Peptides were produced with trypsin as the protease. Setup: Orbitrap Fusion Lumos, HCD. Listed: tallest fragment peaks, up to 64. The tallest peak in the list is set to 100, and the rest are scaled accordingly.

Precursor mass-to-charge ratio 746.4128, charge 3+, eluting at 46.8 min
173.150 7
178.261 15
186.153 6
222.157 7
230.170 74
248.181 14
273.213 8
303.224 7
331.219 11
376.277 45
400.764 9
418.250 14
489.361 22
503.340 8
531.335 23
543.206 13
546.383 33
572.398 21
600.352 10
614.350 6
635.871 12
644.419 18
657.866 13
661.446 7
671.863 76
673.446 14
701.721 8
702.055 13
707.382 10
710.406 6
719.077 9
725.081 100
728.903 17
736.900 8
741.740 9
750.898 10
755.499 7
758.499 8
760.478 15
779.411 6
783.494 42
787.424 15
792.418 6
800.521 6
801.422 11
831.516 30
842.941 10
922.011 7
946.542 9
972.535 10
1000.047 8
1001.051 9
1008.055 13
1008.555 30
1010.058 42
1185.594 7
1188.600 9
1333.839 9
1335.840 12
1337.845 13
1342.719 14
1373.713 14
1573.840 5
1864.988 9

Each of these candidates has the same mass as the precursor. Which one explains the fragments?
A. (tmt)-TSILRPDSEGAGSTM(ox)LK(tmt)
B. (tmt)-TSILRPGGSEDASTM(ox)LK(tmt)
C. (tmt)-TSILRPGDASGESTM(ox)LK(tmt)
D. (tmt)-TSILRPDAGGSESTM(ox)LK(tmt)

(tmt)-TSILRPGGSEDASTM(ox)LK(tmt), option B. Matched b and y ion counts: 11 for A, 14 for B, 12 for C and 11 for D.

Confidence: almost certain
Peak annotations:
ion	m/z
precursor-64(3+)	725.08
b(11)(2+)	671.86
cleaved tag	230.17
y(1)	376.28
b(5)-17	783.49
y(6)-64	831.52
b(3)	531.34
y(2)	489.36
y(3)-64	572.40
b(4)	644.42
y(5)-64	760.48
y(12)-64	1373.71
b(2)	418.25
y(4)-64	673.45
b(11)	1342.72
internal PGGSED	543.21
b(1)	331.22
b(14)(2+)	801.42
b(13)(2+)	750.90
b(12)(2+)	707.38
b(5)(2+)	400.76
y(7)-64	946.54
a(3)	503.34
a(1)	303.22
b(5)	800.52
b(10)(2+)	614.35
b(14)-18(2+)	792.42